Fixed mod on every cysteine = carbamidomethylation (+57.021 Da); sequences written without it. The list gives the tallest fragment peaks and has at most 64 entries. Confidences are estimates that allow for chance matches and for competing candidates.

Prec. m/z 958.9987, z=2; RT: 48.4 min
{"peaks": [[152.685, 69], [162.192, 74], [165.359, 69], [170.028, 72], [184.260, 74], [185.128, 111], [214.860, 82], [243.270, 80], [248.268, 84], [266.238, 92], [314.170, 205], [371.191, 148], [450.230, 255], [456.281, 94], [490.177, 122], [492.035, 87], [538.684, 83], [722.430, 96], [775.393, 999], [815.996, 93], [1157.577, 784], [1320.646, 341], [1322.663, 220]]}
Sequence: IAELGIYPAVDPLDSTSR
Est. probability: 90%
Error: -3.3 ppm; Bond coverage: 6 of 17; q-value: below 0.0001; Precursor neutral mass: 1915.983 Da
Annotation: y4+ = 450.230 | y7+ +PLD = 775.393 | y11+ = 1157.577 | y12+ +Y = 1320.646 | b2+ +IA = 185.128 | b3+ +E = 314.170 | internal AELG = 371.191

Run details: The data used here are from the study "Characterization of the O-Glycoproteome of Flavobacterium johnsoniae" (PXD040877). Sample origin: Flavobacterium johnsoniae UW101. Enzyme used for proteolysis: trypsin. These spectra were measured on Orbitrap Fusion Lumos.